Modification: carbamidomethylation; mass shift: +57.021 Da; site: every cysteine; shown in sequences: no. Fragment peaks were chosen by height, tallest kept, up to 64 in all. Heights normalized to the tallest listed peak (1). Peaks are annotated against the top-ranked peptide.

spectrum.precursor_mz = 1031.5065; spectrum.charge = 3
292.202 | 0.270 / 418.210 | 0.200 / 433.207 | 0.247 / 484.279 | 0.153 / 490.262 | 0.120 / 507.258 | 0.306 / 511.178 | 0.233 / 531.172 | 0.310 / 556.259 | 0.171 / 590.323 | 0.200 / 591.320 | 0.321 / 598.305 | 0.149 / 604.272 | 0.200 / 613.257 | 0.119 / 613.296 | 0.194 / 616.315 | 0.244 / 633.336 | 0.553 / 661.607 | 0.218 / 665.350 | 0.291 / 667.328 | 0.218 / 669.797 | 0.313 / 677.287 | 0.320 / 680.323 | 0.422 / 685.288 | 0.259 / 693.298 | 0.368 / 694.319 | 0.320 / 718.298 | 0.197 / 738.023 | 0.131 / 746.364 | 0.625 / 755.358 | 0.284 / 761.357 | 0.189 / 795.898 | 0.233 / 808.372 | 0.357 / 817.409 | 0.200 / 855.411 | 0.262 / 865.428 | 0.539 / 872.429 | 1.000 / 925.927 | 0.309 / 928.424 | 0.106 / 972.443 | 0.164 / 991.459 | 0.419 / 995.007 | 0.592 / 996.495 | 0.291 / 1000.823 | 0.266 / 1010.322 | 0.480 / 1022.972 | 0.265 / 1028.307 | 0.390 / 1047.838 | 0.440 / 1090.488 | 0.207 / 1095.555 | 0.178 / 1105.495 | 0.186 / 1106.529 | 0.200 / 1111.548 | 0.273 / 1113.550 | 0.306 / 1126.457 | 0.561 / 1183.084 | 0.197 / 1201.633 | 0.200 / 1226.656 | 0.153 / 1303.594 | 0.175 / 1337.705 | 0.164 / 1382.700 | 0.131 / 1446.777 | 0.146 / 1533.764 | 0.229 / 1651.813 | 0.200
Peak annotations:
ion	m/z
y_4	507.258
y_7	872.429
y_9	1113.550
y_10	1226.656
b_6	693.298
b_10	1105.495
b_12	1303.594
y_7-17	855.411
y_9-18	1095.555
y_11-18	1337.705
Sequence: VASFCQPDTVPTSFISELQIYTTQGFR [very likely]
Calculated monoisotopic mass: 3091.4961 Da
Matched intensity: 17%
Bonds covered: 7 of 26
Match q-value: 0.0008
Taxon: Mus musculus
Measured neutral mass: 3091.498 Da
Order taken from the database: V1-Q6, P7-V10, P11-T12, S13-E17, Q19-I20, Y21-T23, Q24-R27

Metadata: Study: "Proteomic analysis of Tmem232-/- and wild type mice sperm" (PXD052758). Taxon: Mus musculus. Sample details: material: sperm from caudal epididymis; time: 8 weeks old; multiplexed genotypes: Tmem232 knockout and wild type. Digestion of the proteins employed trypsin. Recorded on timsTOF Pro. Processing: isotope clusters collapsed and converted to charge 1; other peaks left as measured.